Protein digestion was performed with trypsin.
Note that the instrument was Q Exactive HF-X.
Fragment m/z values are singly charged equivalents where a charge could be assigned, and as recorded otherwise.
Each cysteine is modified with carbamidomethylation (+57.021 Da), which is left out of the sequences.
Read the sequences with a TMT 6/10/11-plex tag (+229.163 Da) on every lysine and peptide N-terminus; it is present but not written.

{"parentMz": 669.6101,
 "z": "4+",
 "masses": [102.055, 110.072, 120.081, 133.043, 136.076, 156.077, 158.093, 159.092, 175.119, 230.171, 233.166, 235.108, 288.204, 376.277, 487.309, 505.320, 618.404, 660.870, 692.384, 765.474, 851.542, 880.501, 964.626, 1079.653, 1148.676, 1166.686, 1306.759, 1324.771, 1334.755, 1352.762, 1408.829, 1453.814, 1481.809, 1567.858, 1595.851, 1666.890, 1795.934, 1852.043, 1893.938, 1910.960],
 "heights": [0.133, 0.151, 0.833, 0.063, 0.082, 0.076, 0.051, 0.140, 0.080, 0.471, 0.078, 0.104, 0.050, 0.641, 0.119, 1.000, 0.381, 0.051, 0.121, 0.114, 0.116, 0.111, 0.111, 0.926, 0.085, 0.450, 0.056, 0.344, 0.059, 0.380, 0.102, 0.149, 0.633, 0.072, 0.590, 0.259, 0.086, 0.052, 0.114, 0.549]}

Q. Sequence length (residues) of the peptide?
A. 16 amino acid residues.

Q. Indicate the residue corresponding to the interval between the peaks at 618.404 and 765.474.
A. With a residue mass of 147.068, phenylalanine (F) matches the gap of 147.070.

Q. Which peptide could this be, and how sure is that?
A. TYKIDSWENAEDFLEK 99%

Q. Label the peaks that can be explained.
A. 102.055: E immonium | 120.081: F immonium | 136.076: Y immonium | 159.092: W immonium | 230.171: tag ion | 376.277: y1 | 487.309: y2-H2O | 505.320: y2 | 618.404: y3 | 765.474: y4 | 851.542: b3 | 880.501: y5 | 964.626: b4 | 1079.653: b5 | 1148.676: b6-H2O | 1166.686: b6 | 1324.771: a7 | 1334.755: b7-H2O | 1352.762: b7 | 1453.814: a8 | 1481.809: b8 | 1567.858: a9 | 1595.851: b9 | 1666.890: b10 | 1795.934: b11 | 1893.938: b12-NH3 | 1910.960: b12

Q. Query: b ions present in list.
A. b3, b4, b5, b6, b7, b8, b9, b10, b11 and b12.

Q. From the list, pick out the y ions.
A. y1, y2, y3, y4 and y5.

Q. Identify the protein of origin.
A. Nucleolar GTP-binding protein 2 (GNL2, Q13823), residues 409 to 424.

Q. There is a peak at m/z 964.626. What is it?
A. The peak at m/z 964.626 is the ion b4, which here means the first 4 residues (TYKI), charge 1+.